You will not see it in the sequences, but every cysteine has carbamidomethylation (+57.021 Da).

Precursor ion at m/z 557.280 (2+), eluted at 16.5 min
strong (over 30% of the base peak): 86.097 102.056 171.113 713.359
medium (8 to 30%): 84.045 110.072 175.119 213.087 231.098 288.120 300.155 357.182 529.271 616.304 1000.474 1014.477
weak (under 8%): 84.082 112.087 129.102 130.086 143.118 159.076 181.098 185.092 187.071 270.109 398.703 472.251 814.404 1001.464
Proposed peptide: IGETPSGPAER - confident, 99%
Chemical formula: C46H76N14O18; Monoisotopic mass: 1112.5462 Da; Explained intensity: 90%; Bond coverage: 8 of 10; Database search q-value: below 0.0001; Protein match: Tol-Pal system protein TolQ (tolQ, A1AZV1); Protein's organism: Paracoccus denitrificans; Measured neutral mass: 1112.545 Da; Residues whose order the peaks leave open: P8-E10
What each peak is:
m/z 84.045: E-H2O immonium
m/z 86.097: L/I immonium
m/z 102.056: E immonium
m/z 112.087: R-NH3 immonium
m/z 143.118: a(2)
m/z 159.076: int(GE-CO)
m/z 171.113: b(2)
m/z 175.119: y(1)
m/z 185.092: int(PS)
m/z 187.071: int(GE)
m/z 213.087: int(ET-H2O)
m/z 231.098: int(ET)
m/z 270.109: int(GET-H2O)
m/z 288.120: int(GET)
m/z 300.155: b(3)
m/z 357.182: y(7)²⁺
m/z 398.703: y(8)-H2O²⁺
m/z 472.251: y(4)
m/z 529.271: y(5)
m/z 616.304: y(6)
m/z 713.359: y(7)
m/z 814.404: y(8)
m/z 1000.474: y(10)

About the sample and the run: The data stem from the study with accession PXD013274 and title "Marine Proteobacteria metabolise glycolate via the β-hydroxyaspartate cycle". Sample origin: Paracoccus denitrificans PD1222. The proteins had been digested by trypsin. Note that the instrument was Q Exactive.